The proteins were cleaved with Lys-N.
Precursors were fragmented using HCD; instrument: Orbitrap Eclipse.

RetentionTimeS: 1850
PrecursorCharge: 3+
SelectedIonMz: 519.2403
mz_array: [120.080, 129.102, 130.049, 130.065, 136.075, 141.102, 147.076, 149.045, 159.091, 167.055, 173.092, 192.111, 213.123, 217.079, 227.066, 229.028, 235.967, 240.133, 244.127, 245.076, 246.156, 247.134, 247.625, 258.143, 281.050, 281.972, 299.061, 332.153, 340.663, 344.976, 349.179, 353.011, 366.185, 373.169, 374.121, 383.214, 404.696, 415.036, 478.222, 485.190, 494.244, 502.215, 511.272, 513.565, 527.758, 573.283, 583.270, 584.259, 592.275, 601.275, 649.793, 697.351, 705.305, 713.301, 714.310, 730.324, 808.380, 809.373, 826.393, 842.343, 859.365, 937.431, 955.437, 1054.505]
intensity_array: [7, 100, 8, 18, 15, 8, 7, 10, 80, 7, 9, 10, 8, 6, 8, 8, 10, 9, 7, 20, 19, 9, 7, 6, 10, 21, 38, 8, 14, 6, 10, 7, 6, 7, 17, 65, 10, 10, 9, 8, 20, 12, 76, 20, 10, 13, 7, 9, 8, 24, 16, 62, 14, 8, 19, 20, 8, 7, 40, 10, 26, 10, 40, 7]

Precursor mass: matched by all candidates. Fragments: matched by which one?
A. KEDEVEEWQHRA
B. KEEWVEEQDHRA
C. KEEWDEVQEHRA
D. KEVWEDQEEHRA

A.

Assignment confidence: 0.99
Ion assignments: 246.156 y(2) +RA, 383.214 y(3) +H, 192.111 y(3)++, 511.272 y(4) +Q, 697.351 y(5) +W, 349.179 y(5)++, 826.393 y(6) +E, 955.437 y(7) +E, 478.222 y(7)++, 1054.505 y(8) +V, 527.758 y(8)++, 592.275 y(9)++ +E, 649.793 y(10)++ +D, 714.310 y(11)++ +E, 258.143 b(2) +KE, 373.169 b(3) +D, 502.215 b(4) +E, 601.275 b(5) +V, 730.324 b(6) +E, 859.365 b(7) +E, 366.185 y(3)-NH3, 494.244 y(4)-NH3, 247.625 y(4)-NH3++, 340.663 y(5)-NH3++, 808.380 y(6)-H2O, 809.373 y(6)-NH3, 404.696 y(6)-H2O++, 937.431 y(7)-H2O, 705.305 y(11)-H2O++, 240.133 b(2)-H2O, 485.190 b(4)-NH3, 583.270 b(5)-H2O, 584.259 b(5)-NH3, 713.301 b(6)-NH3, 842.343 b(7)-NH3, 573.283 a(5), 513.565 precursor-NH3+++, 217.079 ED-CO internal, 227.066 ED-H2O internal, 245.076 ED internal, 374.121 EDE internal, 159.091 Imm-W